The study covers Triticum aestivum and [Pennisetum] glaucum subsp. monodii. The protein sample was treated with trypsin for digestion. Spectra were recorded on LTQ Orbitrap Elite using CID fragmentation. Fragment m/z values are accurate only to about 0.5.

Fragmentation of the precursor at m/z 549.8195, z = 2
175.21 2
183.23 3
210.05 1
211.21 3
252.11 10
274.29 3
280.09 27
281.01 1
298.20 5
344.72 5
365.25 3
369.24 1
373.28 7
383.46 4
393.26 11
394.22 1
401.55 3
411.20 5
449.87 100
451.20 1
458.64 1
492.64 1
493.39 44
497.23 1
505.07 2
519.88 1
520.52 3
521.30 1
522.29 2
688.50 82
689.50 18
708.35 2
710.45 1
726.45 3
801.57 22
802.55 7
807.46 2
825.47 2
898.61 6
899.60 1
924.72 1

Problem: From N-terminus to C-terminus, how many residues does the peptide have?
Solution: It has 10 residues.

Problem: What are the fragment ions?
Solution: 175.21 -> y1 | 183.23 -> b2-H2O | 274.29 -> y2 | 280.09 -> b3-H2O | 298.20 -> b3 | 344.72 -> y6^2+ | 373.28 -> y3 | 393.26 -> b4-H2O | 394.22 -> b4-H2O isotope | 401.55 -> y7^2+ | 411.20 -> b4 | 449.87 -> y8^2+ | 493.39 -> y9^2+ | 520.52 -> y4 | 688.50 -> y6 | 689.50 -> y6 isotope | 726.45 -> b7 | 801.57 -> y7 | 802.55 -> y7 isotope | 807.46 -> b8-H2O | 825.47 -> b8 | 898.61 -> y8 | 899.60 -> y8 isotope

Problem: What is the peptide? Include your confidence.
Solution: [Acetyl]-ASPLPAFVVR (confidence 0.99)

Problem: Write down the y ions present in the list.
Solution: y1, y2, y3, y4, y6, y7, y8 and y9.

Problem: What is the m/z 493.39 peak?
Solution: You are looking at y9^2+ at m/z 493.39, which corresponds to the last 9 residues (SPLPAFVVR), charge 2+.

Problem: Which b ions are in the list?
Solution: b3, b4, b7 and b8.

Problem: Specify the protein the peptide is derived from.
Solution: Uncharacterized protein (CFC21_004959, A0A9R1D8L9, Triticum aestivum), residues 2 to 11; the same sequence is also encoded elsewhere (other genes: 2).